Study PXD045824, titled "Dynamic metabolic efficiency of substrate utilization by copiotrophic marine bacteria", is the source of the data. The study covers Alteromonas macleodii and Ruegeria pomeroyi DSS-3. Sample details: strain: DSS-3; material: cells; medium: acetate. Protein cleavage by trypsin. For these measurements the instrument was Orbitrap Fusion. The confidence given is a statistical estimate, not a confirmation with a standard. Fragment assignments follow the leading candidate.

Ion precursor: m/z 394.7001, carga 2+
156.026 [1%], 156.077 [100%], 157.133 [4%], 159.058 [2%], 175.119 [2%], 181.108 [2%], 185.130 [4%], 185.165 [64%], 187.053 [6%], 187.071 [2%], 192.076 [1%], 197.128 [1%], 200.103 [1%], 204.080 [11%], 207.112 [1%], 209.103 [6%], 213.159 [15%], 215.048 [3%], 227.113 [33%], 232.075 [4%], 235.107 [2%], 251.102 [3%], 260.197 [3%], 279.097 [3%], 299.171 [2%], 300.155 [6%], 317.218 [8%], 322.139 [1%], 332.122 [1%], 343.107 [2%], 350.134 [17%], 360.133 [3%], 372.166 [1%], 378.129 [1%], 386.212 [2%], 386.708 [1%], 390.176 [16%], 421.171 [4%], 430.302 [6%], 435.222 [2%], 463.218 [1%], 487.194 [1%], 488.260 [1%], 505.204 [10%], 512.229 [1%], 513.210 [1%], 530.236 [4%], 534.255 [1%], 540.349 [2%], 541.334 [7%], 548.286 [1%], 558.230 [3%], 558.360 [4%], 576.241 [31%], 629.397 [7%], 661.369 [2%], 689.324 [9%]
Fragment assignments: 156.08: y_1+ +H; 227.11: y_2+ +A; 390.18: y_3+ +Y; 505.20: y_4+ +D; 576.24: y_5+ +A; 689.32: y_6+ +L; 213.16: b_2+ +VL; 209.10: y_2-H2O+; 372.17: y_3-H2O+; 487.19: y_4-H2O+; 558.23: y_5-H2O+; 185.17: a_2+; 187.07: int(AD); 207.11: int(YA-CO); 235.11: int(YA); 251.10: int(DY-CO); 279.10: int(DY); 300.16: int(LAD); 350.13: int(ADY); 421.17: int(ADYA); 463.22: int(LADY)
Match: VLADYAH (confident)
Modifications: none
Formula: C36H53N9O11
Theoretical neutral mass: 787.3865 Da
Precursor mass error: -1.0 ppm
Cleavages seen: 6 of 6
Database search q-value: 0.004
Organism: Ruegeria pomeroyi
Precursor neutral mass: 787.386 Da
Order not fixed by the main ion series: none